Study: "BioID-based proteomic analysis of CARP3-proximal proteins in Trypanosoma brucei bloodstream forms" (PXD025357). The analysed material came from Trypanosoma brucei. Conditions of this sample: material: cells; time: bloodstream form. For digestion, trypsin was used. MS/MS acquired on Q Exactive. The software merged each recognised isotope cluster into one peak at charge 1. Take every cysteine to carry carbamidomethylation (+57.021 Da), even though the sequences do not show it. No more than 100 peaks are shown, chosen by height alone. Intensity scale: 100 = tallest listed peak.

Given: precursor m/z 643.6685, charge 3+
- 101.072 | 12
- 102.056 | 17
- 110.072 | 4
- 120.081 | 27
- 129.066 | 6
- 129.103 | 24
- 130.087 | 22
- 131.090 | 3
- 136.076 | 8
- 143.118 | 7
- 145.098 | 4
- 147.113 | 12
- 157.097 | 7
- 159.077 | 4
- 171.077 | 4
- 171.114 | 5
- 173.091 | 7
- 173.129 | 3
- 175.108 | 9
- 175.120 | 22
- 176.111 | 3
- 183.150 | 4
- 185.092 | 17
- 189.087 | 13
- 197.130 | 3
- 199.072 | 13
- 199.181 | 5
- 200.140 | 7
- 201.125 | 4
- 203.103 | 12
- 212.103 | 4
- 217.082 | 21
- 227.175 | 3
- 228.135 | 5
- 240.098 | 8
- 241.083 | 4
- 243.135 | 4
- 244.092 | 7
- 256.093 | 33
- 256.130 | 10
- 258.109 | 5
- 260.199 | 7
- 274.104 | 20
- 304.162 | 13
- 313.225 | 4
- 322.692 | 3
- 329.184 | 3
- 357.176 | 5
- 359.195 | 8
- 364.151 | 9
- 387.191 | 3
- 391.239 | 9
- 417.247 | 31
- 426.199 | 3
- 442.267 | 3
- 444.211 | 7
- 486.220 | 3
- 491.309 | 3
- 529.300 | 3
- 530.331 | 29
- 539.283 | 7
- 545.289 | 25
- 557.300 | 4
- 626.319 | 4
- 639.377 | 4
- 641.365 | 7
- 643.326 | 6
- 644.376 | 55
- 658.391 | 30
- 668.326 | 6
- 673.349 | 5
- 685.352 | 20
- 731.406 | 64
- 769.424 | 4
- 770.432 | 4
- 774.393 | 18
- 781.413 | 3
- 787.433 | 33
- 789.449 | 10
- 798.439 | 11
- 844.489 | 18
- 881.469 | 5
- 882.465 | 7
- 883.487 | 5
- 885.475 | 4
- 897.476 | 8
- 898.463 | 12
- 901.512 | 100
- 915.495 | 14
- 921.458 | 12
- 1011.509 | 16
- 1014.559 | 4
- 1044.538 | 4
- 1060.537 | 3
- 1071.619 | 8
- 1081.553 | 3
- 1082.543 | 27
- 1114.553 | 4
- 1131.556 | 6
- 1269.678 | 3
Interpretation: AKLENEISEQEQLLER 99%
Monoisotopic mass: 1927.9851 Da
Explained intensity: 28%
Backbone bonds with an ion: 13 of 15
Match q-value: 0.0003
Organism: Trypanosoma brucei
Assigned peaks:
  175.120 y1
  304.162 y2
  417.247 y3
  530.331 y4
  658.391 y5
  787.433 y6
  915.495 y7
  1044.538 y8
  200.140 b2
  313.225 b3
  442.267 b4
  685.352 b6
  798.439 b7
  885.475 b8
  641.365 y5-NH3
  769.424 y6-H2O
  897.476 y7-H2O
  898.463 y7-NH3
  539.283 b5-NH3
  668.326 b6-NH3
  781.413 b7-NH3
  357.176 LEN internal
  444.211 NEIS internal
  486.220 LENE internal
  101.072 imm Q
  102.056 imm E
  770.432 y6-H2O isotope